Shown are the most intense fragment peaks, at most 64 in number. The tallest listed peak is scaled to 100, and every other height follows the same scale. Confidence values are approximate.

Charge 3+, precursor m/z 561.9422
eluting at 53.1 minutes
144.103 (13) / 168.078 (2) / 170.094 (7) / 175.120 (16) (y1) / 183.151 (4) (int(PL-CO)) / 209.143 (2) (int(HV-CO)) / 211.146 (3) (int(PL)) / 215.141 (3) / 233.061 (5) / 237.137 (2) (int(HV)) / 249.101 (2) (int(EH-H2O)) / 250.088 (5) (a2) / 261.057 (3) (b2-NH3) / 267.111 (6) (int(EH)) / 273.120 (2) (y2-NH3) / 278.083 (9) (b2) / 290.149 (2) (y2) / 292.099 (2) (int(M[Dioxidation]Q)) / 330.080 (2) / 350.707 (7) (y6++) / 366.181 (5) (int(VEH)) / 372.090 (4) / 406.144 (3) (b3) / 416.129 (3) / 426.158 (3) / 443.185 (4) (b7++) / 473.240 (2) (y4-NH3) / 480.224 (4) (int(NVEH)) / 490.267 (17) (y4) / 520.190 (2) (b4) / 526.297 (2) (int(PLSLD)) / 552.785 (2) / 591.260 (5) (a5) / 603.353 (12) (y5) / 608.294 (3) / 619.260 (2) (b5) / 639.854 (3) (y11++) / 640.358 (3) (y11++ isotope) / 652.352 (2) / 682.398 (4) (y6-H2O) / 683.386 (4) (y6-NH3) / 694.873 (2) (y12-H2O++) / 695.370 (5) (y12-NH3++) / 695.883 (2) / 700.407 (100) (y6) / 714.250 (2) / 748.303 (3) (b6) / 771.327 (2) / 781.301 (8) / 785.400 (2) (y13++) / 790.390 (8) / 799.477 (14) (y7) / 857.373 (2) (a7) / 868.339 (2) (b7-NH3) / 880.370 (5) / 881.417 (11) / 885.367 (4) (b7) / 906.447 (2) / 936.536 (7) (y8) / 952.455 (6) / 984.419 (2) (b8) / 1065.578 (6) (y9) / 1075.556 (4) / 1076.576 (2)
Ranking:
#1 NM[Dioxidation]QNVEHVPLSLDR, probability 0.90
Mods: dioxidation on M2
Calculated mass: 1682.8046 Da
Mass error: +0.1 ppm
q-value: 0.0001
Neutral mass: 1682.805 Da

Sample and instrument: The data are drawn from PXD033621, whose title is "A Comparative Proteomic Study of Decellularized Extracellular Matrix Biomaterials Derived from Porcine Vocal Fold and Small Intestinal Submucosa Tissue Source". The sample material stems from Sus scrofa. The sample: material: small intestinal submucosa; treatment: decellularized (commercial). Protease: trypsin. The instrument used was Orbitrap Fusion.